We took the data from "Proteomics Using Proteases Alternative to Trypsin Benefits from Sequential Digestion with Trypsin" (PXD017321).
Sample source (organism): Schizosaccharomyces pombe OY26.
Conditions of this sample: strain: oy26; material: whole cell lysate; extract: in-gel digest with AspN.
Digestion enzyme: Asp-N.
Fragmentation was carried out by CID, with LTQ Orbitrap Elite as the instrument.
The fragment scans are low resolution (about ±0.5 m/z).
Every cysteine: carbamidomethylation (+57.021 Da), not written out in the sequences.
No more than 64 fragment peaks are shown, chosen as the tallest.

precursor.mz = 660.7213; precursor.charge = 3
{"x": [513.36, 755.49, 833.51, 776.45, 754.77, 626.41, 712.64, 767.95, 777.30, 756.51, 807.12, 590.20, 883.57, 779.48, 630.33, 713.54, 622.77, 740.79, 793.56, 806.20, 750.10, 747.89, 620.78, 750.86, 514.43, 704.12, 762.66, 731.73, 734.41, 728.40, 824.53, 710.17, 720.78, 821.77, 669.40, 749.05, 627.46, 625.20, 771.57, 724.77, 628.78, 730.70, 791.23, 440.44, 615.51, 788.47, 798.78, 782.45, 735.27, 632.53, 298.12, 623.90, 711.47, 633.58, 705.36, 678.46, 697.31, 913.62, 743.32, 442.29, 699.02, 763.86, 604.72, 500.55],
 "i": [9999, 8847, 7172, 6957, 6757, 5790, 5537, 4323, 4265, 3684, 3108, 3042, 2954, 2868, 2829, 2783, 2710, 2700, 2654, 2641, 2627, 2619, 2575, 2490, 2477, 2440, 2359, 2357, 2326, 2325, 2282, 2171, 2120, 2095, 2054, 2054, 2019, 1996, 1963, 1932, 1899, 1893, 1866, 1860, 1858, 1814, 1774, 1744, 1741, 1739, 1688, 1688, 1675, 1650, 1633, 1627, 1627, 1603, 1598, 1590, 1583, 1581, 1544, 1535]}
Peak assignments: 513.36 is y5, 626.41 is y6, 755.49 is y7, 883.57 is y8, 712.64 is y13++, 776.45 is y14++, 913.62 is b8, 734.41 is b13++, 298.12 is b3-H2O, 514.43 is y5 isotope, 627.46 is y6 isotope, 756.51 is y7 isotope
Peptide call: DSIIKNIEIAKELPGIAR (good)
Modified residues: none | Formula: C88H154N24O27 | Calculated mass: 1979.1415 Da | Precursor error: +0.3 ppm | Intensity explained: 30% | Backbone bonds with an ion: 7 of 17 | Residues whose order the peaks leave open: D1-I4, N6-E8, I9-A10, P14-R18